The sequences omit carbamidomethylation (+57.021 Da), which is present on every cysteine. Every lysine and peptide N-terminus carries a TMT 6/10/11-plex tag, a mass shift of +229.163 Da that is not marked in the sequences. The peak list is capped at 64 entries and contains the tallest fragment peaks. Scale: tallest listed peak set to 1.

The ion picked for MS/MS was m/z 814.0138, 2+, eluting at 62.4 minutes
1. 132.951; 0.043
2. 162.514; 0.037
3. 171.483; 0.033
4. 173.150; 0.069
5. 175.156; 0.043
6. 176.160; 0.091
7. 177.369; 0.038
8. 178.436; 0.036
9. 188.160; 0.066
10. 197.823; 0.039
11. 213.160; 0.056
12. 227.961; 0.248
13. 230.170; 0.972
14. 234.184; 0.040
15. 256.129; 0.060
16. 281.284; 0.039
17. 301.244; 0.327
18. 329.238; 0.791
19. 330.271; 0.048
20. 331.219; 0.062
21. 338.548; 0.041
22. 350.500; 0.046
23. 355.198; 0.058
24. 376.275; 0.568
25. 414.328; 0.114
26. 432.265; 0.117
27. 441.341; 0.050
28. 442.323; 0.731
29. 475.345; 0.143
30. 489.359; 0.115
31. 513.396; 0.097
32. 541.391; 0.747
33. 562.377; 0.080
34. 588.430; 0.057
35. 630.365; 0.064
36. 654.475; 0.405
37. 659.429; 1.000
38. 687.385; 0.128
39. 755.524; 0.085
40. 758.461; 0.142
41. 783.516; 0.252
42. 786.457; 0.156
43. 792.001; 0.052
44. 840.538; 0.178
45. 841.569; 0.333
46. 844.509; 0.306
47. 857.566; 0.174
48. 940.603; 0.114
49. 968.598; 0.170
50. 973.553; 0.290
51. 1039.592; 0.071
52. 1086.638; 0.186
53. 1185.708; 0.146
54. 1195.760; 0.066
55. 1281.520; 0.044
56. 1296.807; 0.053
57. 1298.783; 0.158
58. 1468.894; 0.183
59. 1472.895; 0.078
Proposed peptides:
#1 VIVIEGQPSVK 0.99
Theoretical neutral mass: 1626.0122 Da | Cleavages seen: 10 of 10 | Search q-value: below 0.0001 | Residues whose order the peaks leave open: none
Labelled peaks:
m/z 213.16: int. IV
m/z 230.17: intact tag
m/z 301.24: a1
m/z 329.24: b1
m/z 376.28: y1
m/z 414.33: a2
m/z 442.32: b2
m/z 475.35: y2
m/z 513.40: a3
m/z 541.39: b3
m/z 562.38: y3
m/z 654.48: b4
m/z 659.43: y4
m/z 755.52: a5
m/z 783.52: b5
m/z 840.54: b6
m/z 844.51: y6
m/z 940.60: a7
m/z 968.60: b7
m/z 973.55: y7
m/z 1086.64: y8
m/z 1185.71: y9
m/z 1298.78: y10

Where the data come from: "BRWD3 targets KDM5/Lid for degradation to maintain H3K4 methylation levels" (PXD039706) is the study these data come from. Sample organism: Drosophila melanogaster. The peptides come from proteins digested with trypsin. The instrument in this experiment was Orbitrap Fusion; ions were fragmented by HCD.